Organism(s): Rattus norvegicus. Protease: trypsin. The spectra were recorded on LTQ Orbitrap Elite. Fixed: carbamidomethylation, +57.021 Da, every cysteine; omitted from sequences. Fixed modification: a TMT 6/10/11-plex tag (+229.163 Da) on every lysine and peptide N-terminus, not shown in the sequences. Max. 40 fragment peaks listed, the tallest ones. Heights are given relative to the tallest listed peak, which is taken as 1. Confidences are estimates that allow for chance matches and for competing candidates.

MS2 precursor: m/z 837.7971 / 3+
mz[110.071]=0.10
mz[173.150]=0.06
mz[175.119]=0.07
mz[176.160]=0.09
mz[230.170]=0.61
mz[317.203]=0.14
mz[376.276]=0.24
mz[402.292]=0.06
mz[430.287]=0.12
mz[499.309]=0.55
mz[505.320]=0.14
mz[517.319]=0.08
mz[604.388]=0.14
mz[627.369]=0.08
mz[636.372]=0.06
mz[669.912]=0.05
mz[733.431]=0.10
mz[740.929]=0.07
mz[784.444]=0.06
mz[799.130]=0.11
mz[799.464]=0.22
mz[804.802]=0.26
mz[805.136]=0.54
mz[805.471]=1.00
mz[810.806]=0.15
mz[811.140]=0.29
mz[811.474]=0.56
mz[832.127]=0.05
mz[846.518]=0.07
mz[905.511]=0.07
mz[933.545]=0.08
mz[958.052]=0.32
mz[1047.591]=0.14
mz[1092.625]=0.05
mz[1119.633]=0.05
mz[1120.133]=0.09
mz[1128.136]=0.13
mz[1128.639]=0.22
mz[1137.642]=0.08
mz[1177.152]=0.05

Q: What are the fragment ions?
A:
* 376.28 = y1
* 505.32 = y2
* 604.39 = y3
* 733.43 = y4
* 846.52 = y5
* 933.55 = y6
* 1047.59 = y7
* 958.05 = y13(2+)
* 317.20 = b1
* 430.29 = b2
* 499.31 = b3-98
* 627.37 = b8-98(2+)
* 740.93 = b10-98(2+)
* 784.44 = b11-98(2+)
* 905.51 = b13-98(2+)
* 402.29 = a2
* 805.14 = precursor-98(3+)
* 832.13 = precursor-17(3+)
* 230.17 = intact tag
* 805.47 = precursor-98(3+) iso1

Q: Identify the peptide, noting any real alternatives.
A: SLS[Phospho]PGKENINSLEVEK, probability 0.99

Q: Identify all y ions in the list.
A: y1, y2, y3, y4, y5, y6, y7 and y13.

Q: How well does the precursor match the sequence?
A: m/z (calc) = 837.7940; error = +3.7 ppm.